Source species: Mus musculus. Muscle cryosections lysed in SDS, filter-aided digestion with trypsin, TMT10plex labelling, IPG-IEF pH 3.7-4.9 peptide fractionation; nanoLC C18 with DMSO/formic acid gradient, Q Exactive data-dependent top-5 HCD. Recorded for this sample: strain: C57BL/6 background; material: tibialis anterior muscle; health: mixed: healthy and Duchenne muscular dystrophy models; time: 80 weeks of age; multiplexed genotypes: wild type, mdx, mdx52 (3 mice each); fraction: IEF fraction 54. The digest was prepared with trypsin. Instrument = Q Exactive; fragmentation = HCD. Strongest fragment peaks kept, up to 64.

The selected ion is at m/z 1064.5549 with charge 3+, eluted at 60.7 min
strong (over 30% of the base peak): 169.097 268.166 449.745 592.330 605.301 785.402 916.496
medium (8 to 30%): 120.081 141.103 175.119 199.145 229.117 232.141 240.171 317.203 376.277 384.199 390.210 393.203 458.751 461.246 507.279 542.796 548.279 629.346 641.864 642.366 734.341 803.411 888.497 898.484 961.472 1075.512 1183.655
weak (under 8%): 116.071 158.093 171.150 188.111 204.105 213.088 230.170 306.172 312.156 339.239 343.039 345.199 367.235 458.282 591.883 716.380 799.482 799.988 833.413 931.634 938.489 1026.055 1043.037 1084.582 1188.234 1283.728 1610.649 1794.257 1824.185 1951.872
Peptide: [TMT6plex]-SPSQSSLPAVVVETFSATVNGAVEGSAGTGR [99%]
Chemical formula: C133[13C]4H224N37[15N]O49; Theoretical neutral mass: 3190.6309 Da; Mass error: +3.8 ppm; Explained intensity: 66%; Bonds covered: 17 of 30; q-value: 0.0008; Protein match: Bridging integrator 1 (Bin1, A0A3Q4EBK4); Location: 301-331; Organism: Mus musculus; Order taken from the database: P2-Q4, P8-A9, V11-V19, G21-A22, G28-T29
Marked peaks: 916.496: b7+ | 169.097: internal PA | 268.166: internal PAV | 605.301: y7+ | 785.402: b6-H2O+ | 390.210: y4+ | 803.411: b6+ | 141.103: internal PA-CO | 461.246: y5+ | 734.341: y8+ | 232.141: y2+ | 898.484: b7-H2O+ | 1075.512: y12+ | 120.081: imm. F | 175.119: y1+ | 548.279: y6+ | 888.497: a7+ | 317.203: b1+ | 961.472: y11+ | 1183.655: b10+ | 629.346: b4+ | 199.145: internal VV | 229.117: internal VE | 367.235: internal PAVV | 230.170: tag ion | 1084.582: b9+ | 158.093: y1-NH3+ | 833.413: y9+ | 716.380: b5+ | 171.150: internal VV-CO